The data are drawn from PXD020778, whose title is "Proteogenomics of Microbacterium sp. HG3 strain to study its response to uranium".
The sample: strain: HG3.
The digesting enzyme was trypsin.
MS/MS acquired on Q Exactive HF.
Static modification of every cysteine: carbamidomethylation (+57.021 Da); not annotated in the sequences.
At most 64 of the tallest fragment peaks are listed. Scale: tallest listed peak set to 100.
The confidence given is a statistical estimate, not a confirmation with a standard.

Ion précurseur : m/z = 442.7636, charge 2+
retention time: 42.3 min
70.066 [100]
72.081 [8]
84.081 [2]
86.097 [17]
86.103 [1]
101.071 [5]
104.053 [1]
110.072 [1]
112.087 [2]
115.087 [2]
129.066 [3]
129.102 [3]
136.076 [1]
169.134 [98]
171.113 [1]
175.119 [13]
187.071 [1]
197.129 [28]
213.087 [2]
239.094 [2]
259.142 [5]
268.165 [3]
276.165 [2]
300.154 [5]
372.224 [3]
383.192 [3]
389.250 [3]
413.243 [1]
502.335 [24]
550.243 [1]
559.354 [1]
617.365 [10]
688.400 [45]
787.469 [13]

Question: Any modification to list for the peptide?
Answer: No, nothing to report.

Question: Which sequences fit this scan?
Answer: {"PVADLLTR": "secure"}

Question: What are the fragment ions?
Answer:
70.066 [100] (P immonium)
72.081 [8] (V immonium)
84.081 [2] (?)
86.097 [17] (L/I immonium)
86.103 [1] (?)
101.071 [5] (?)
104.053 [1] (?)
110.072 [1] (?)
112.087 [2] (R-NH3 immonium)
115.087 [2] (?)
129.066 [3] (?)
129.102 [3] (?)
136.076 [1] (?)
169.134 [98] (a2)
171.113 [1] (VA internal)
175.119 [13] (y1)
187.071 [1] (AD internal)
197.129 [28] (b2)
213.087 [2] (?)
239.094 [2] (?)
259.142 [5] (y2-NH3)
268.165 [3] (b3)
276.165 [2] (y2)
300.154 [5] (ADL internal)
372.224 [3] (y3-NH3)
383.192 [3] (b4)
389.250 [3] (y3)
413.243 [1] (?)
502.335 [24] (y4)
550.243 [1] (?)
559.354 [1] (?)
617.365 [10] (y5)
688.400 [45] (y6)
787.469 [13] (y7)

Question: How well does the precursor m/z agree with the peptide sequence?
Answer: Theoretical m/z = 442.7636, thus error = -0.1 ppm.

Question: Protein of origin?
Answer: Small ribosomal subunit protein uS8 (rpsH, A0A4Y4B6G3, Microbacterium maritypicum), residues 6 to 13.

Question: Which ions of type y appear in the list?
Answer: y1, y2, y3, y4, y5, y6 and y7.

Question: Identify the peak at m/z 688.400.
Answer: The ion at m/z 688.400 is y6, corresponding to the last 6 residues (ADLLTR), charge 1+.